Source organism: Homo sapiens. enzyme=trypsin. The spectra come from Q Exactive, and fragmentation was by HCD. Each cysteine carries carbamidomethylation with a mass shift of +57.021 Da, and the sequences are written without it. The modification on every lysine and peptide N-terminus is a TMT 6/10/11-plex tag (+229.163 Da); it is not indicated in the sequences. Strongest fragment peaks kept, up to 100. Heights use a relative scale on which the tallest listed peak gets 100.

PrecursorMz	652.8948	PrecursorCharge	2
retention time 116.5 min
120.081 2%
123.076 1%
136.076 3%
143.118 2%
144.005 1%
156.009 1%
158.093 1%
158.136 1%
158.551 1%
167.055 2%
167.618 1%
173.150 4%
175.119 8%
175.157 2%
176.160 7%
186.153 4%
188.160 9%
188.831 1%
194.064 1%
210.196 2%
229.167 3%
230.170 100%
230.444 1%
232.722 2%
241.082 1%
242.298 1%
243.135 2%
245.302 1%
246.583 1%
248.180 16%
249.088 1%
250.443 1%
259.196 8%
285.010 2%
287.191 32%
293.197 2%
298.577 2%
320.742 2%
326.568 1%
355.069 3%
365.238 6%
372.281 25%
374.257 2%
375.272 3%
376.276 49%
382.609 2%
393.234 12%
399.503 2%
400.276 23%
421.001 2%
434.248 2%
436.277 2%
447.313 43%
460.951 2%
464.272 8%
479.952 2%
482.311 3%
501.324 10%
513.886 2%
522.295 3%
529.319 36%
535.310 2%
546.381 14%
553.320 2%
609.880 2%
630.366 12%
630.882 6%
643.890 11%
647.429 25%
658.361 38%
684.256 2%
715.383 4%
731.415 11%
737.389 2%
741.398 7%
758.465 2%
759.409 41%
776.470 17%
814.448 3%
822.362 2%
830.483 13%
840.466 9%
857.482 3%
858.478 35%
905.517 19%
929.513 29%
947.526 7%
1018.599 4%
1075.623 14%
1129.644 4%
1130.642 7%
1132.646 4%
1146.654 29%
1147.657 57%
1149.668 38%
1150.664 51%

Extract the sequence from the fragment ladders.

For precursor m/z 652.8948 and charge 2+: neutral mass 1303.775 Da.

y ladder, read from the C-terminal end, beginning with water plus a proton (19.018):
y1 376.276: +357.258 = K(+229.16)
y2 447.313: +71.037 = A
y3 546.381: +99.068 = V
y4 647.429: +101.048 = T
y5 776.470: +129.041 = E
y6 905.517: +129.047 = E
y7 1018.599: +113.082 = L/I
MH+ - last y ion: 286.18 = G with the terminal +229.16

b series, N-terminal residue first, counted from a proton (1.007):
b1 287.191: +286.184 = G with the terminal +229.16
b2 400.276: +113.085 = L/I
b3 529.319: +129.043 = E
b4 658.361: +129.042 = E
b5 759.409: +101.048 = T
b6 858.478: +99.069 = V
b7 929.513: +71.035 = A
MH+ less water exceeds the last b ion by 357.26, corresponding to K(+229.16)

Answer: the peptide is GLEETVAK, with calculated mass 1303.775 Da. The masses do not tell L from I, so that choice is not read from the ladders.

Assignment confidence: confident
Labelled peaks: 376.276 (y1), 447.313 (y2), 546.381 (y3), 647.429 (y4), 776.470 (y5), 905.517 (y6), 1018.599 (y7), 287.191 (b1), 400.276 (b2), 529.319 (b3), 658.361 (b4), 759.409 (b5), 858.478 (b6), 929.513 (b7), 758.465 (y5-18), 741.398 (b5-18), 840.466 (b6-18), 259.196 (a1), 372.281 (a2), 501.324 (a3), 630.366 (a4), 731.415 (a5), 830.483 (a6), 643.890 (precursor-18^2+), 243.135 (internal-LE), 230.170 (intact tag)